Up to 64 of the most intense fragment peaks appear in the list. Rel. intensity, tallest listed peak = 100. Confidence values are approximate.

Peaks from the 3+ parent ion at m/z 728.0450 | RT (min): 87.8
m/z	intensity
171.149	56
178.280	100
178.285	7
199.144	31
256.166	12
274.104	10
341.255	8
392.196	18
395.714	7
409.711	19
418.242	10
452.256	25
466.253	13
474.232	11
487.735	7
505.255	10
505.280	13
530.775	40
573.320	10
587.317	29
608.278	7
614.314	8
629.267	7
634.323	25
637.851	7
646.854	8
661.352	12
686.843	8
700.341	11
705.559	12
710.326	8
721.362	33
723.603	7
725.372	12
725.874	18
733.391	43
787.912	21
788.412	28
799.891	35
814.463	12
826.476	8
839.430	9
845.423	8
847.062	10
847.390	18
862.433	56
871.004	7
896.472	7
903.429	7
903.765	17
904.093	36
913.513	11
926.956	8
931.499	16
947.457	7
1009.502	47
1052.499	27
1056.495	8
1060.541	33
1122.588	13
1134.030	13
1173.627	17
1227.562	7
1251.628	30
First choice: IDLHQNPIELFEVELNMK
Match probability: 99%
Modifications: none
Molecular formula: C98H156N24O30S
Precursor error: -0.4 ppm
Share of listed intensity explained: 45%
Bonds covered: 12 of 17
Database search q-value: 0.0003
Species: Bacillus subtilis
Neutral mass: 2181.113 Da
Ion assignments:
171.149	56	?
178.280	100	?
178.285	7	?
199.144	31	?
256.166	12	?
274.104	10	?
341.255	8	?
392.196	18	y3
395.714	7	?
409.711	19	b7++
418.242	10	?
452.256	25	?
466.253	13	b8++
474.232	11	?
487.735	7	?
505.255	10	y8++
505.280	13	y4
530.775	40	b9++
573.320	10	?
587.317	29	b10++
608.278	7	?
614.314	8	y15+++
629.267	7	?
634.323	25	y5
637.851	7	?
646.854	8	?
661.352	12	?
686.843	8	?
700.341	11	?
705.559	12	?
710.326	8	?
721.362	33	b6
723.603	7	?
725.372	12	b12++
725.874	18	b12++ isotope
733.391	43	y6
787.912	21	?
788.412	28	y13++
799.891	35	?
814.463	12	?
826.476	8	?
839.430	9	b14++
845.423	8	?
847.062	10	?
847.390	18	?
862.433	56	y7
871.004	7	?
896.472	7	?
903.429	7	?
903.765	17	?
904.093	36	?
913.513	11	?
926.956	8	?
931.499	16	b8
947.457	7	?
1009.502	47	y8
1052.499	27	?
1056.495	8	?
1060.541	33	b9
1122.588	13	y9
1134.030	13	?
1173.627	17	b10
1227.562	7	?
1251.628	30	y10

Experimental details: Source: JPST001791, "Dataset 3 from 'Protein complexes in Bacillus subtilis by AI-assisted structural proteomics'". The specimen is from Bacillus subtilis subsp. subtilis str. 168. Experimental condition: strain: 168; material: cells, soluble proteome; treatment: in-cell crosslinking with DSSO; extract: crosslinked peptides enriched by cation exchange and size exclusion chromatography. Protease for the digest: trypsin. The instrument was Orbitrap Fusion Lumos.